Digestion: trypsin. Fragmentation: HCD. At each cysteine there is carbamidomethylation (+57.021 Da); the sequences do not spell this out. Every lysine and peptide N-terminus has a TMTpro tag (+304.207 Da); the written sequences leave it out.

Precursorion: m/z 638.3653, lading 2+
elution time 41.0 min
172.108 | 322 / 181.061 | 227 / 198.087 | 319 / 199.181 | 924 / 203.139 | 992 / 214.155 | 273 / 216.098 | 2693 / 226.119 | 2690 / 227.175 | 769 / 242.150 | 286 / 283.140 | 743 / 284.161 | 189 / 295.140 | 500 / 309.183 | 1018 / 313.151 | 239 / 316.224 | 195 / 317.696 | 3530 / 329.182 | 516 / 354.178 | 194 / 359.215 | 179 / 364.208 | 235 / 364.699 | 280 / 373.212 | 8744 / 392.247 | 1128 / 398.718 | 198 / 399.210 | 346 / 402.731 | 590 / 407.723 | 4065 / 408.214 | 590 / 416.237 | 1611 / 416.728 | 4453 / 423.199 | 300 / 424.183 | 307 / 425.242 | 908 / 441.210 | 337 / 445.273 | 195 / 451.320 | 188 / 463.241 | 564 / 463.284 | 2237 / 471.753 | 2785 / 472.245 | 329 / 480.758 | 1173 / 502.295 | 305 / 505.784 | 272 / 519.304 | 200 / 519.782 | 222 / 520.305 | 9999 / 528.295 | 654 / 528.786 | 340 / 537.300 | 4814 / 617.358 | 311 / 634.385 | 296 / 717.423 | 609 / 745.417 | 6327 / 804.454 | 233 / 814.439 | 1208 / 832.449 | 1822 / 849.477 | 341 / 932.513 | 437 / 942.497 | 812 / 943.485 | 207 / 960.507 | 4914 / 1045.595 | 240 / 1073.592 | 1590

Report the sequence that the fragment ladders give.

The precursor, m/z 638.3653 with charge state 2+, has neutral mass 1274.716 Da.

b ions: N-terminus first, starting mass one proton (1.007):
b1 392.247: +391.240 = S with the terminal +304.21
b2 463.284: +71.037 = A
b3 520.305: +57.021 = G
b4 617.358: +97.053 = P
b5 745.417: +128.059 = Q
b6 832.449: +87.032 = S
b7 960.507: +128.058 = Q
b8 1073.592: +113.085 = L/I
From the end of the b ladder to the whole peptide (MH+, less water): 184.12 = a gap consistent with A + L/I

So far the sequence reads SAGPQSQL<184.12>, with masses in place of the unread parts. I and L are not distinguished.

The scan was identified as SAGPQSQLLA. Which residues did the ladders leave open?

184.12: LA, 184.121 by calculation
Calculated mass 1274.716 Da; observed 1274.716 Da.

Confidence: near certain, 99%
Marked peaks: 203.139 -> y2; 226.119 -> internal AGP; 283.140 -> internal GPQ; 295.140 -> internal PQS-H2O; 313.151 -> internal PQS; 316.224 -> y3; 329.182 -> internal SQL; 354.178 -> internal AGPQ; 392.247 -> b1; 441.210 -> internal PQSQ; 445.273 -> b2-H2O; 463.284 -> b2; 502.295 -> b3-H2O; 520.305 -> b3; 617.358 -> b4; 717.423 -> a5; 745.417 -> b5; 804.454 -> a6; 814.439 -> b6-H2O; 832.449 -> b6; 932.513 -> a7; 942.497 -> b7-H2O; 943.485 -> b7-NH3; 960.507 -> b7; 1045.595 -> a8; 1073.592 -> b8